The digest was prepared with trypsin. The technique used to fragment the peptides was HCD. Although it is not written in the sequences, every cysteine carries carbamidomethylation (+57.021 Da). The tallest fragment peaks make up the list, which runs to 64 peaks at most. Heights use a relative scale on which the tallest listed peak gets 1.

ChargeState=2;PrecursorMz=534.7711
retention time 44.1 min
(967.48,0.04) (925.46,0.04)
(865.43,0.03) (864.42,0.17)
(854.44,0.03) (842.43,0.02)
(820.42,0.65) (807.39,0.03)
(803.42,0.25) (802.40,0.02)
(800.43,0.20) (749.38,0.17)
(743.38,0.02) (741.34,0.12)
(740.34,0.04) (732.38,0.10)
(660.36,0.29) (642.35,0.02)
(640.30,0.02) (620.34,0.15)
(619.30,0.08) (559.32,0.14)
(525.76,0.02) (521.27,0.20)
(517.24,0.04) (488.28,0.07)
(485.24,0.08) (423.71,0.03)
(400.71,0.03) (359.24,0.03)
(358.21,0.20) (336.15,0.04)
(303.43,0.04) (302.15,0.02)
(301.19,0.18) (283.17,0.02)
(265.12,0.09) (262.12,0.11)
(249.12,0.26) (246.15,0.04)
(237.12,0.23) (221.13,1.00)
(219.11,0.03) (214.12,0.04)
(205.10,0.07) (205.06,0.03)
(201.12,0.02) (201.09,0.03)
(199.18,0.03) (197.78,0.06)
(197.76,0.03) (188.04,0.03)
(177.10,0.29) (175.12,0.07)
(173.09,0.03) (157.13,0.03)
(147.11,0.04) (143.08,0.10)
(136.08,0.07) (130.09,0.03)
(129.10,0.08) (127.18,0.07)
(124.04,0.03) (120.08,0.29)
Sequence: TFAEVYGPGK
Certainty: very strong
Other contenders: none close
Precursor error: -1.0 ppm
Explained intensity: 51%
Bonds covered: 8 of 9
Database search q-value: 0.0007
Order not fixed by the main ion series: P8-G9
Peaks accounted for:
147.11 → y1
301.19 → y3
358.21 → y4
521.27 → y5
620.34 → y6
749.38 → y7
820.42 → y8
967.48 → y9
249.12 → b2
129.10 → y1-H2O
130.09 → y1-NH3
283.17 → y3-H2O
802.40 → y8-H2O
302.15 → b3-H2O
221.13 → a2
173.09 → AE-CO internal
201.09 → AE internal
219.11 → FA internal
120.08 → immonium F
136.08 → immonium Y